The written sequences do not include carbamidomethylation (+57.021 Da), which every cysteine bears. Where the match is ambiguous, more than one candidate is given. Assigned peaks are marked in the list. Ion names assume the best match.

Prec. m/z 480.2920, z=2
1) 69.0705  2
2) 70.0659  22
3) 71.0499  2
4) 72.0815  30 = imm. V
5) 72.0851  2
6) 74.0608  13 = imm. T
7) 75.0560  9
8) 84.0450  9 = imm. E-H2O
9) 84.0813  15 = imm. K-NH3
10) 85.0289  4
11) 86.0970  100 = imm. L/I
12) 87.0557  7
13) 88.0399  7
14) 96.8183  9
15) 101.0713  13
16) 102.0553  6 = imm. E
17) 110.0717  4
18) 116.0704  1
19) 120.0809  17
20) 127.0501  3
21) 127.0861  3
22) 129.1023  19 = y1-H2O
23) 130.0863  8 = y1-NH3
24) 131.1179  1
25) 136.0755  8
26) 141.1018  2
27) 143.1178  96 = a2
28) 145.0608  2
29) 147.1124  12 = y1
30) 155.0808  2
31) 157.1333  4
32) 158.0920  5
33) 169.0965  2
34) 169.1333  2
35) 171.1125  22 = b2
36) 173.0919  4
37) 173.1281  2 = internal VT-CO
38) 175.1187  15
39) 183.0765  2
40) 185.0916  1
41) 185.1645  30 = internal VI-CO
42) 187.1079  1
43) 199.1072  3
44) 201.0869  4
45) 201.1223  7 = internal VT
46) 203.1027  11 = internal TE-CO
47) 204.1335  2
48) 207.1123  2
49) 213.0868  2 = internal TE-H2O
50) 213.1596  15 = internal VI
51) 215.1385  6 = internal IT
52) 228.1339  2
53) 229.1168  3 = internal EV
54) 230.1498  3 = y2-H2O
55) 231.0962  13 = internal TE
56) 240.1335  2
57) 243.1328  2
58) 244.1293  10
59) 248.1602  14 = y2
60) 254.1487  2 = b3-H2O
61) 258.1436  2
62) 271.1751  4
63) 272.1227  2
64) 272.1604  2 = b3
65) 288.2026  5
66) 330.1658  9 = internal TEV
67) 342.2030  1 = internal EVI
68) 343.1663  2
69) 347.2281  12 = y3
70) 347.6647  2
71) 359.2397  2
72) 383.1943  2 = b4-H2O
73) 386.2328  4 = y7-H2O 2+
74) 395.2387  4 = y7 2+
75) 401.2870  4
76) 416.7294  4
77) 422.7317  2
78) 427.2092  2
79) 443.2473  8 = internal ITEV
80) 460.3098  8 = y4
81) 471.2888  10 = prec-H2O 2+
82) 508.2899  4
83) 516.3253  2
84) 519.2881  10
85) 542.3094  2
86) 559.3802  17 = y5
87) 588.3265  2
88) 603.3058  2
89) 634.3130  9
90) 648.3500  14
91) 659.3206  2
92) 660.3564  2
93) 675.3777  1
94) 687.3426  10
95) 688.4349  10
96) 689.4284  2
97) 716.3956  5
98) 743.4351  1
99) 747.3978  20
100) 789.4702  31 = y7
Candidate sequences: {"GITEVIVTK": 0.99}
Elemental formula: C43H78N10O14
Precursor mass error: -0.5 ppm
Backbone bonds with an ion: 7 of 8
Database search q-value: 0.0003
Neutral mass: 958.569 Da
Order not fixed by the main ion series: G1-I2

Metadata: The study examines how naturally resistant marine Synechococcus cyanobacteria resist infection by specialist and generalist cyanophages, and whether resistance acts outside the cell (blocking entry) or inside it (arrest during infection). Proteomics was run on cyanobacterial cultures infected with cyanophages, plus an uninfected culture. Conditions of this sample: organism: Synechococcus; treatment: cyanophage infection. Proteins were digested with trypsin. The instrument in this experiment was Q Exactive; ions were fragmented by HCD.